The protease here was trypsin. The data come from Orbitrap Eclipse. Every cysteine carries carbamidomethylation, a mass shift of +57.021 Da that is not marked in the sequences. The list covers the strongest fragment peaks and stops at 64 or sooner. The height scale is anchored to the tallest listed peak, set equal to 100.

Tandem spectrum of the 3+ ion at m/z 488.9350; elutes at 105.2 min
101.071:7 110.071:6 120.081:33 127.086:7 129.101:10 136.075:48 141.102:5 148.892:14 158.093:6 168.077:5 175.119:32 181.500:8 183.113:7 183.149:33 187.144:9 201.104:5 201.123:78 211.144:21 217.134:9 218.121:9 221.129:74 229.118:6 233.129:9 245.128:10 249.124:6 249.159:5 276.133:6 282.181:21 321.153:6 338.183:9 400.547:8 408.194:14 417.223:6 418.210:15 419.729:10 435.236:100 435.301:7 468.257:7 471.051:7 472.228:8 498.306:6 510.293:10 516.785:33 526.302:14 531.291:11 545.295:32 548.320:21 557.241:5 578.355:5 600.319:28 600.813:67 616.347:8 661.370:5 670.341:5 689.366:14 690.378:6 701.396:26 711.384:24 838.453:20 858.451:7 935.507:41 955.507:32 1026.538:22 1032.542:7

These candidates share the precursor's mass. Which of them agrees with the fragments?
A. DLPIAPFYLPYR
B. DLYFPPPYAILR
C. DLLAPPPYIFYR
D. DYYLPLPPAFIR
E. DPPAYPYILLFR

Best fit: A
How many b and y ions match? 11 for A, 2 for B, 6 for C, 1 for D and 1 for E.

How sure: 99%
Assignments: F immonium = 120.081, Y immonium = 136.075, y1-NH3 = 158.093, y1 = 175.119, internal LP-CO = 183.149, a2 = 201.123, internal LP = 211.144, internal PF-CO = 217.134, y3 2+ = 218.121, b2 = 229.118, internal PF = 245.128, internal PIA = 282.181, y2-NH3 = 321.153, y2 = 338.183, internal PFY = 408.194, y3-H2O = 417.223, y3-NH3 = 418.210, y3 = 435.236, b5 = 510.293, internal PIAPF = 526.302, y4-NH3 = 531.291, y4 = 548.320, internal PIAPFY = 689.366, y5 = 711.384, y6 = 858.451, y7 = 955.507, y8 = 1026.538